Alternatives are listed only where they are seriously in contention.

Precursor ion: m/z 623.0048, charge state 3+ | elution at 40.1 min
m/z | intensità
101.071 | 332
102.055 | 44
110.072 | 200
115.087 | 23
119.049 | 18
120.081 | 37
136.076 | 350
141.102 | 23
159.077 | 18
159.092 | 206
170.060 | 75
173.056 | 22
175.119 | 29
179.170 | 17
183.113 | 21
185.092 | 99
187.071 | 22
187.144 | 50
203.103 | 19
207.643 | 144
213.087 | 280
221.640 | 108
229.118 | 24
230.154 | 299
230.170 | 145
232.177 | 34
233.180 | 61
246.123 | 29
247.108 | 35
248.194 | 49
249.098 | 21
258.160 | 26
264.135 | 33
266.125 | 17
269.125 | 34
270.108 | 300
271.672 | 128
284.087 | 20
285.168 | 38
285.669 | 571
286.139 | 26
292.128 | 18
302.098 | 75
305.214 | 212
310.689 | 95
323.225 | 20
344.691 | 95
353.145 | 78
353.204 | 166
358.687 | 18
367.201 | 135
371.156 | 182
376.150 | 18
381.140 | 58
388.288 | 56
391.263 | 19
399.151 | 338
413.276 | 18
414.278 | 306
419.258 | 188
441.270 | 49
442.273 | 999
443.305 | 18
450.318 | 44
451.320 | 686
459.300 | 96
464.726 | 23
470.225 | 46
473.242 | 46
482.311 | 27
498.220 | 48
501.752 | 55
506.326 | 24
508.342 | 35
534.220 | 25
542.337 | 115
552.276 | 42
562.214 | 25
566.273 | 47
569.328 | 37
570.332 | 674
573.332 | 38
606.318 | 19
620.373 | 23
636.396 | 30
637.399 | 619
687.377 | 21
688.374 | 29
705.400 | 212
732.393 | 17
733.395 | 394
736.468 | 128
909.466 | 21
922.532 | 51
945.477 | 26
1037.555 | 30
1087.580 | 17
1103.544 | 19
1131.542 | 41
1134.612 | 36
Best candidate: (tmtpro)-HQYPDGEVWK(tmtpro) - 99%
Precursor mass error: +0.2 ppm | Share of listed intensity explained: 74% | Backbone bonds with an ion: 9 of 9 | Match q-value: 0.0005 | Protein: Mitochondrial enolase superfamily member 1 (ENOSF1, Q7L5Y1) | Position in protein: 426-435 | Organism: Homo sapiens
Assigned peaks:
ion	m/z
Imm-Q	101.071
Imm-E	102.055
Imm-H	110.072
Imm-Y	136.076
internal-GE-CO	159.077
Imm-W	159.092
internal-DG	173.056
internal-PD-CO	185.092
internal-GE	187.071
internal-PD	213.087
b1++	221.640
internal-EV	229.118
internal-QY-CO	264.135
internal-PDG	270.108
internal-DGE-H2O	284.087
b2++	285.669
internal-GEV	286.139
internal-QY	292.128
internal-DGE	302.098
whole tag	305.214
y2-NH3++	310.689
b3-NH3++	358.687
b3++	367.201
internal-YPD	376.150
internal-PDGE	399.151
a1	414.278
b1	442.273
y1	451.320
b5-NH3++	464.726
b5++	473.242
internal-PDGEV	498.220
b6++	501.752
a2	542.337
b7++	566.273
b2	570.332
y2-NH3	620.373
y2	637.399
a3	705.400
b3	733.395
y3	736.468
y5	922.532
b5	945.477
y6	1037.555
a7	1103.544
b7	1131.542
y7	1134.612

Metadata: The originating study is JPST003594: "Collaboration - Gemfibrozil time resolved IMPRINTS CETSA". Origin (species): Homo sapiens. Conditions of this sample: strain: PC3; fraction: 8. Proteins were proteolysed with trypsin. The mass spectrometer used was Q Exactive, with HCD as the fragmentation method.